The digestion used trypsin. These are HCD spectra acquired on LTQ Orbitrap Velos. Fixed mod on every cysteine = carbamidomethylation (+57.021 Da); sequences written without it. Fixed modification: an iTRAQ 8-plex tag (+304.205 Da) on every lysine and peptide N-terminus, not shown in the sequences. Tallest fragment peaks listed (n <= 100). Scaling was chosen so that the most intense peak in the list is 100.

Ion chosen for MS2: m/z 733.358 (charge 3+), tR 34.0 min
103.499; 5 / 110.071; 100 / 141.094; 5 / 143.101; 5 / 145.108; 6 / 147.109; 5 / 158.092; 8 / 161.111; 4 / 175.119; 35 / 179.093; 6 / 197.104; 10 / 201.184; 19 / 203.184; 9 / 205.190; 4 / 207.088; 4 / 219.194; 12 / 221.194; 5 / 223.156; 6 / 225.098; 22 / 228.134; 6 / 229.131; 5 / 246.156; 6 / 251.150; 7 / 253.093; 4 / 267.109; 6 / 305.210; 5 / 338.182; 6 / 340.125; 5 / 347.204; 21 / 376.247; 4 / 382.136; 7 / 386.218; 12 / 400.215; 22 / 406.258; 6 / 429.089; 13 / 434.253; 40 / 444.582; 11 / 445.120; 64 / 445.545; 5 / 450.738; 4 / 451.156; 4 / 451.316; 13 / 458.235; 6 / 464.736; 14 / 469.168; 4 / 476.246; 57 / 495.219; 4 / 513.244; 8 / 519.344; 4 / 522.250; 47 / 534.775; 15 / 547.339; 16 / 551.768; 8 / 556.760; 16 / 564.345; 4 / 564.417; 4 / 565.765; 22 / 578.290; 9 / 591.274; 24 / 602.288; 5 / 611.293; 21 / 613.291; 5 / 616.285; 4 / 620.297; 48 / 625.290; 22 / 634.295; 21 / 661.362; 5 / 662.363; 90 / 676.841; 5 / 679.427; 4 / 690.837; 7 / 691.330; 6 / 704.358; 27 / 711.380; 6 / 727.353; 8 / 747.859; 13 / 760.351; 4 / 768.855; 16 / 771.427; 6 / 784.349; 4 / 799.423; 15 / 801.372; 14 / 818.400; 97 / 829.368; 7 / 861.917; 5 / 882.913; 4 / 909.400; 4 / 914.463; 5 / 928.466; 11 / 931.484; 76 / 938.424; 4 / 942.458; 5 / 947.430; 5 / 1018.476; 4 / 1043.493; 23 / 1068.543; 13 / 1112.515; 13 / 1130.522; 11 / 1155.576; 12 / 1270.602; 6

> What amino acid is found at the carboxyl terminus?
Arginine (R).

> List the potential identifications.
ELDHEDSHLNLDETAR [0.99]

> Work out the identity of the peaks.
175.119: y1, 246.156: y2, 347.204: y3, 476.246: y4, 591.274: y5, 704.358: y6, 818.400: y7, 931.484: y8, 1068.543: y9, 534.775: y9^2, 1155.576: y10, 578.290: y10^2, 1270.602: y11, 768.855: y13^2, 882.913: y15^2, 434.253: b1, 547.339: b2, 662.363: b3, 799.423: b4, 400.215: b4^2, 928.466: b5, 464.736: b5^2, 1043.493: b6, 522.250: b6^2, 1130.522: b7, 565.765: b7^2, 634.295: b8^2, 690.837: b9^2, 747.859: b10^2, 861.917: b12^2, 158.092: y1-NH3, 229.131: y2-NH3, 458.235: y4-H2O, 801.372: y7-NH3, 914.463: y8-NH3, 513.244: b6-H2O^2, 1112.515: b7-H2O, 556.760: b7-H2O^2, 625.290: b8-H2O^2, 406.258: a1, 519.344: a2, 771.427: a4, 727.353: precursor-H2O^3, 197.104: int(SH-CO), 207.088: int(SH-H2O), 223.156: int(HL-CO), 225.098: int(SH), 228.134: int(LN), 251.150: int(HL), 253.093: int(DH), 267.109: int(HE), 338.182: int(SHL), 340.125: int(DSH), 382.136: int(DHE), 469.168: int(HEDS), 495.219: int(LDHE), 110.071: immonium H, 305.210: tag ion, 691.330: b9^2 iso1